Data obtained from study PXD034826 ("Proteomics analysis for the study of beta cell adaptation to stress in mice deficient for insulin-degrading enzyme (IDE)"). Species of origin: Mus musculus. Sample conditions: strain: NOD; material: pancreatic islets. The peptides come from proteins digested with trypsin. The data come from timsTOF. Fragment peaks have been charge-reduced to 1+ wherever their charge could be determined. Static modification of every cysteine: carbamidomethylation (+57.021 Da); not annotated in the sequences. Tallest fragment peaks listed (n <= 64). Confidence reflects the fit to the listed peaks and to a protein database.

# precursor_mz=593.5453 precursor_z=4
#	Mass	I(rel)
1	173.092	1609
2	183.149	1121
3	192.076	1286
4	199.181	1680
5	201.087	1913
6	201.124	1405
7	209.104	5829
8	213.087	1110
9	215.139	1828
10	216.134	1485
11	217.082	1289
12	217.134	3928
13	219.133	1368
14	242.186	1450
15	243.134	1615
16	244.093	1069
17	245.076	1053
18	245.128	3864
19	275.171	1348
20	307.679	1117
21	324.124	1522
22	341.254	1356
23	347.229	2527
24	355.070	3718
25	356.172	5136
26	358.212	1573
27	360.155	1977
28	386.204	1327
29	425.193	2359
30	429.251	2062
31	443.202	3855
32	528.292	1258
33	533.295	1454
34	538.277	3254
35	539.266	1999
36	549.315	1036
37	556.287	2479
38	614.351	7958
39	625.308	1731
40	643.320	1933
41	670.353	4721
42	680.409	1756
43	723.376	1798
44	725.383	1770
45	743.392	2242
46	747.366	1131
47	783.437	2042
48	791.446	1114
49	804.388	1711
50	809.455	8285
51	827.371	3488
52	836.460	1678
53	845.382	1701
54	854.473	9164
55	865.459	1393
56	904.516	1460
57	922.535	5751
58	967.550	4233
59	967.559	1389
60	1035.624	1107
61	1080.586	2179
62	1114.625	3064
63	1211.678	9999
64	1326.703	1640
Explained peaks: 173.092 AE-28 internal; 201.087 AE internal; 201.124 SI internal; 209.104 b2; 213.087 DP internal; 216.134 SK internal; 217.082 ED-28 internal; 217.134 PF-28 internal; 242.186 y2-18; 245.076 ED internal; 245.128 PF internal; 347.229 y3; 356.172 b3; 358.212 PFI internal; 360.155 DPF internal; 425.193 b4-18; 429.251 PFIA internal; 443.202 b4; 528.292 a5; 533.295 y5; 538.277 b5-18; 556.287 b5; 625.308 b6-18; 643.320 b6; 670.353 y6; 747.366 b21(3+); 783.437 y7; 827.371 b8-18; 836.460 y8-18; 845.382 b8; 854.473 y8; 967.559 y9; 1114.625 y10; 1211.678 y11; 1326.703 y12
Leading candidate: AHFSISN(+0.98)SAEDPFIAIHADSKL
Certainty: 0.95
Modified residues: deamidation on N7
Theoretical neutral mass: 2370.1492 Da
Error: +1.2 ppm
Explained intensity: 59%
Bond coverage: 16 of 21
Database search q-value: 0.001
Precursor neutral mass: 2370.152 Da